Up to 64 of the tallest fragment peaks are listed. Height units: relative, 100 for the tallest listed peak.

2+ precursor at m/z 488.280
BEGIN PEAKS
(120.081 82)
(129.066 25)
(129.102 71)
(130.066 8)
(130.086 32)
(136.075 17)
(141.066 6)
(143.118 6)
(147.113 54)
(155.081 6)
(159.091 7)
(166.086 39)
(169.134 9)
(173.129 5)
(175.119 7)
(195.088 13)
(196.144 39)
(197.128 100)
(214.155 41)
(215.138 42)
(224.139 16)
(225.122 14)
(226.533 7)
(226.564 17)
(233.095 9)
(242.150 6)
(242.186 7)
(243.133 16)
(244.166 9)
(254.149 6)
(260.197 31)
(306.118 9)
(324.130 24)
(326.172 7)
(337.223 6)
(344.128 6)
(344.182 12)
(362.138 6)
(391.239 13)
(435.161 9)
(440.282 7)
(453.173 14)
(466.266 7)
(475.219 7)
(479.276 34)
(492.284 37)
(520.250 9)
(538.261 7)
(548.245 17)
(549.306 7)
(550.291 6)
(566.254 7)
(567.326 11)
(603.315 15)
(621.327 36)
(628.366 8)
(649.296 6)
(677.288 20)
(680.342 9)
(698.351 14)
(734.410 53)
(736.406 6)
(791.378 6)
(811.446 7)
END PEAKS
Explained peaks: [(147.113, "y1 +K"), (260.197, "y2 +L"), (391.239, "y3 +M"), (492.284, "y4 +T"), (621.327, "y5 +E"), (734.410, "y6 +L"), (242.150, "b2 +QI"), (129.102, "y1-18"), (130.086, "y1-17"), (242.186, "y2-18"), (603.315, "y5-18"), (224.139, "b2-18"), (225.122, "b2-17"), (337.223, "b3-18"), (466.266, "b4-18"), (698.351, "b6-18"), (214.155, "a2"), (479.276, "p-18^2+"), (326.172, "int. LET-18"), (344.128, "int. ETM-18"), (344.182, "int. LET"), (362.138, "int. ETM"), (475.219, "int. LETM")]
Top candidate: QILETMLK (99%)
Calculated monoisotopic mass: 974.5471 Da
Explained intensity: 44%
Backbone bonds with an ion: 6 of 7
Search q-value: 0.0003
Measured neutral mass: 974.545 Da
Residues the ladder does not order: Q1-I2

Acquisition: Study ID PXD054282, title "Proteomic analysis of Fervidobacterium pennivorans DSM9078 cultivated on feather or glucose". Sampled organism(s): Fervidobacterium pennivorans DSM 9078. Protease used: trypsin. Data acquired on Orbitrap Exploris 480.